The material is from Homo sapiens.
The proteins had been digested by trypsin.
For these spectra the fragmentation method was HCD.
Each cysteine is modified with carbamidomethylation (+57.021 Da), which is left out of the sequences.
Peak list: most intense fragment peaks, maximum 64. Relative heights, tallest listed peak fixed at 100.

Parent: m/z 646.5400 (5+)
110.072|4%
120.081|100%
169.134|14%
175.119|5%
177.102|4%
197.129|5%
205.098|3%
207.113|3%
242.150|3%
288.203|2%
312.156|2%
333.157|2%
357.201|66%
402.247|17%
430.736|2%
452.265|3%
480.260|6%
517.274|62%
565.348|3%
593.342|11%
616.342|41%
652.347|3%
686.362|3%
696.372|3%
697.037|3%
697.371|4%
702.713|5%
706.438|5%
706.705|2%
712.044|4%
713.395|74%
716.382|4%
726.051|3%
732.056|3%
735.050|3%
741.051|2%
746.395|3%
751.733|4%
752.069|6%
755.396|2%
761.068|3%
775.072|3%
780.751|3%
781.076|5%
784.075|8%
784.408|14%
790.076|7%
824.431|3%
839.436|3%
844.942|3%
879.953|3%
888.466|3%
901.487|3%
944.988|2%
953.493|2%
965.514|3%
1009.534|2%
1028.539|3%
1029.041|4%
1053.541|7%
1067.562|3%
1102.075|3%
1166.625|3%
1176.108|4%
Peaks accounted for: 175.119 is y1 | 288.203 is y2 | 402.247 is y3 | 517.274 is y4 | 616.342 is y5 | 713.395 is y6 | 357.201 is y6 2+ | 430.736 is y7 2+ | 242.150 is b3 | 480.260 is b5 | 593.342 is b6 | 1053.541 is b10 | 1166.625 is b11 | 652.347 is b12 2+ | 716.382 is b13 2+ | 844.942 is b15 2+ | 901.487 is b16 2+ | 965.514 is b17 2+ | 1067.562 is b19 2+ | 712.044 is b19 3+ | 761.068 is b20 3+ | 790.076 is b21 3+ | 696.372 is y6-NH3 | 1176.108 is b21-NH3 2+ | 452.265 is a5 | 565.348 is a6 | 169.134 is int. PV-CO | 177.102 is int. GF-CO | 197.129 is int. PV | 205.098 is int. GF | 312.156 is int. PVD | 333.157 is int. QGF | 110.072 is immonium H | 120.081 is immonium F | 697.371 is y6-NH3 isotope
Likeliest peptide: AGLTHIITMDLHQKEIQGFFSFPVDNLR picked at isotope +1 [0.90]
PTMs: none | Molecular formula: C147H227N39O41S | Calculated monoisotopic mass: 3226.6597 Da | Share of listed intensity explained: 82% | Protein's organism: Homo sapiens